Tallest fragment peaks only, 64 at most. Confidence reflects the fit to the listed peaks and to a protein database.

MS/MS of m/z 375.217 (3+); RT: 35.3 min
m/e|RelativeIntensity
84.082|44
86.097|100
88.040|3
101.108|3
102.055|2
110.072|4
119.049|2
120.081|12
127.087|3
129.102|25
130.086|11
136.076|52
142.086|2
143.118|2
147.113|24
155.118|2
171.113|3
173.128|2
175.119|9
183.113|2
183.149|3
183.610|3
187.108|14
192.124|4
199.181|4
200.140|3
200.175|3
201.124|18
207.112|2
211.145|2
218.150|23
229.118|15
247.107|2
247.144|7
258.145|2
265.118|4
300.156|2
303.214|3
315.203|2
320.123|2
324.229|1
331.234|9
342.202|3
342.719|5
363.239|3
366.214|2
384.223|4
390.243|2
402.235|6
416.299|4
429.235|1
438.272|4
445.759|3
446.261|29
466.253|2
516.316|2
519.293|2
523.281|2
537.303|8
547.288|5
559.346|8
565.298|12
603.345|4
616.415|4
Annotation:
86.097: L/I immonium
136.076: Y immonium
84.082: K-17 immonium
446.261: y4
129.102: y1-18
147.113: y1
218.150: y2
201.124: y2-17
229.118: int ID
187.108: int VS
565.298: b5
130.086: y1-17
331.234: y3
537.303: a5
559.346: y5
402.235: b4
547.288: b5-18
384.223: b4-18
200.140: y2-18
101.108: a1
200.175: a2
342.202: int IDL
88.040: D immonium
315.203: b3
211.145: b2-17
300.156: int DLA
429.235: y4-17
Leading candidate: KVSSYIDLAK
Certainty: 99%
Share of listed intensity explained: 78%
Protein match: L-glutamate gamma-semialdehyde dehydrogenase (pruA, Q1CZZ5)
Species: Myxococcus xanthus
Observed mass: 1122.629 Da

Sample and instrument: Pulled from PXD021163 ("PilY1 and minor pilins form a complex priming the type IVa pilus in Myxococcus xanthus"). Derived from Myxococcus xanthus DK 1622. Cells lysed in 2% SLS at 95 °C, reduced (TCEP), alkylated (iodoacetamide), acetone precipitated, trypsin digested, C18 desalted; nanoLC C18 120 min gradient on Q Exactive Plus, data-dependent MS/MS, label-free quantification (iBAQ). Experimental condition: strain: DK1622 derivative. Proteolysis was carried out with trypsin.